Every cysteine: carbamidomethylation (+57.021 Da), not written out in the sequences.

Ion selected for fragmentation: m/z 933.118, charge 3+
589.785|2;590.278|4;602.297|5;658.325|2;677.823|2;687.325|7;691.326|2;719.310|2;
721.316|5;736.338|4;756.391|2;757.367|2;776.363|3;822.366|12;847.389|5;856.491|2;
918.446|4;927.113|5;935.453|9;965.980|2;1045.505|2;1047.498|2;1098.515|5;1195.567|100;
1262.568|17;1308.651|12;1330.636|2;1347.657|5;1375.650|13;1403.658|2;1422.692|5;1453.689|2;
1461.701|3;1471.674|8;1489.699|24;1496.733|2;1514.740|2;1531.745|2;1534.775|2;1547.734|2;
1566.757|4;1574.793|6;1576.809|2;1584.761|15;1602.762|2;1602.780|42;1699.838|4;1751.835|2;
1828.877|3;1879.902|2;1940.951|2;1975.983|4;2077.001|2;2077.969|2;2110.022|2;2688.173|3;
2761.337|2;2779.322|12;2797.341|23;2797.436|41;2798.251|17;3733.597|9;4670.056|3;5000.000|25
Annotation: 1195.567 -> y11; 1602.780 -> b15; 1489.699 -> b14; 2797.341 -> precursor; 1262.568 -> b12; 1584.761 -> b15-H2O; 1375.650 -> b13; 822.366 -> y8; 1308.651 -> y12; 935.453 -> y9; 1471.674 -> b14-H2O; 1574.793 -> a15; 602.297 -> b5; 1422.692 -> y13; 847.389 -> b8; 927.113 -> precursor-H2O³⁺; 1098.515 -> y10; 1347.657 -> a13; 721.316 -> y7; 1699.838 -> b16; 918.446 -> b9; 1975.983 -> b18; 736.338 -> b14-H2O²⁺; 1461.701 -> a14; 776.363 -> b7; 1879.902 -> y17; 1751.835 -> y16
Ranked matches:
1) AKCELSSAAQTDINLPYLTM[Oxidation]DASGPK: strong
Formula: C118H193N31O43S2
Share of listed intensity explained: 66%
Backbone bonds with an ion: 13 of 25
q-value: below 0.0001
Precursor neutral mass: 2796.332 Da
Stretches of unproven order: A1-L5, T11-D12, M20-K26

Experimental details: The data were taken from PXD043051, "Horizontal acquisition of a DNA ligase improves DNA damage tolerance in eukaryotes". The biological source of the sample is Adineta vaga. Experimental condition: material: whole animal soluble protein extract. Protein digestion was performed with trypsin. The data come from timsTOF Pro.